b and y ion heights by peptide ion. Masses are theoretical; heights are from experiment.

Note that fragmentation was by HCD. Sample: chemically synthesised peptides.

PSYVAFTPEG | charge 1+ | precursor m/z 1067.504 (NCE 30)
185.092 270 b2
302.135 739 y3
348.155 999 b3
403.182 360 y4
447.224 769 b4
518.261 829 b5
665.329 450 b6

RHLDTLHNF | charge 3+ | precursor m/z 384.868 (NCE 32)
147.587 300 b2(2+)
166.086 160 y1
204.129 50 b3(2+)
261.643 420 b4(2+)
280.129 80 y2
294.167 999 b2
312.167 240 b5(2+)
368.709 50 b6(2+)
407.251 70 b3
417.188 180 y3
437.238 60 b7(2+)
494.260 20 b8(2+)
522.278 230 b4
530.272 20 y4
623.326 340 b5
631.320 20 y5
736.410 350 b6
746.347 40 y6

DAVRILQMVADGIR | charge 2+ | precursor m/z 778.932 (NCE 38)
175.119 282 y1
187.071 106 b2
286.140 94 b3
288.203 24 y2
345.224 999 y3
398.737 35 b7(2+)
442.241 94 b4
460.251 35 y4
464.258 24 b8(2+)
531.289 59 y5
555.325 24 b5
630.357 47 y6
636.366 24 y11(2+)
668.409 47 b6
685.900 24 y12(2+)
721.419 494 y13(2+)
761.397 94 y7
796.468 94 b7
889.456 118 y8
927.508 106 b8
1002.540 200 y9
1026.576 59 b9
1097.614 141 b10
1115.624 153 y10
1212.641 482 b11
1269.662 94 b12
1382.746 24 b13

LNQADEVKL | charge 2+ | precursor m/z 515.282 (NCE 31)
132.102 290 y1
228.134 699 b2
260.197 999 y2
356.193 310 b3
359.265 210 y3
488.308 310 y4
603.335 400 y5
674.372 739 y6
802.430 699 y7
916.473 799 y8

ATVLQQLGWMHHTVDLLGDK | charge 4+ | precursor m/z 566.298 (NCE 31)
147.113 190 y1
173.092 370 b2
262.140 90 y2
272.160 120 b3
319.161 210 y3
385.245 110 b4
432.245 130 y4
513.303 60 b5
545.329 210 y5
567.799 260 y10(2+)
626.649 40 y16(3+)
633.319 170 y11(2+)
641.362 60 b6
660.356 160 y6
664.344 120 y17(3+)
697.367 50 y18(3+)
726.359 220 y12(2+)
754.869 999 y13(2+)
759.425 110 y7
811.411 410 y14(2+)
859.428 30 b15(2+)
860.472 160 y8
875.441 250 y15(2+)
939.470 130 y16(2+)
996.012 90 y17(2+)
997.531 260 y9
1134.590 90 y10

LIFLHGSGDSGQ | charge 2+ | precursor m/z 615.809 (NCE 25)
147.076 589 y1
204.098 340 y2
227.175 390 b2
291.130 140 y3
374.244 100 b3
406.157 30 y4
463.178 50 y5
470.748 10 b9(2+)
487.328 20 b4
502.725 140 y10(2+)
514.264 30 b10(2+)
542.775 30 b11(2+)
559.267 40 y11(2+)
607.232 40 y7
624.387 110 b5
681.408 40 b6
744.291 140 y8
768.440 100 b7
825.462 50 b8
857.375 150 y9
940.489 290 b9
1004.443 999 y10
1027.521 360 b10
1084.542 539 b11
1117.527 80 y11

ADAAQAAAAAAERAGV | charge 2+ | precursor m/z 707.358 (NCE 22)
175.108 29 y2
246.145 88 y3
258.108 264 b3
329.146 353 b4
402.246 264 y4
457.204 470 b5
528.241 617 b6
531.289 353 y5
543.289 206 y12(2+)
578.807 118 y13(2+)
584.789 323 b13(2+)
599.278 588 b7
602.326 735 y6
614.326 59 y14(2+)
620.307 411 b14(2+)
648.818 294 b15(2+)
670.315 588 b8
673.363 970 y7
741.353 529 b9
744.400 970 y8
812.390 353 b10
815.437 999 y9
883.427 147 b11
886.474 970 y10
957.511 764 y11
1012.469 88 b12
1085.570 264 y12
1156.607 29 y13
1168.571 88 b13

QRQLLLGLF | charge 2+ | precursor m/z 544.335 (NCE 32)
166.086 360 y1
263.658 20 b4(2+)
279.170 100 y2
285.167 20 b2
320.200 50 b5(2+)
336.192 20 y3
376.742 20 b6(2+)
405.253 80 b7(2+)
413.226 20 b3
526.310 100 b4
639.394 250 b5
752.478 300 b6
809.499 999 b7
922.583 260 b8

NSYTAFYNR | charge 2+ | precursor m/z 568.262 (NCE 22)
175.119 30 y1
202.082 370 b2
289.162 70 y2
365.146 310 b3
386.193 20 y6(2+)
452.225 230 y3
466.193 140 b4
467.725 100 y7(2+)
511.241 40 y8(2+)
537.230 40 b5
599.294 430 y4
670.331 559 y5
684.299 30 b6
771.378 999 y6
934.442 619 y7
1021.474 50 y8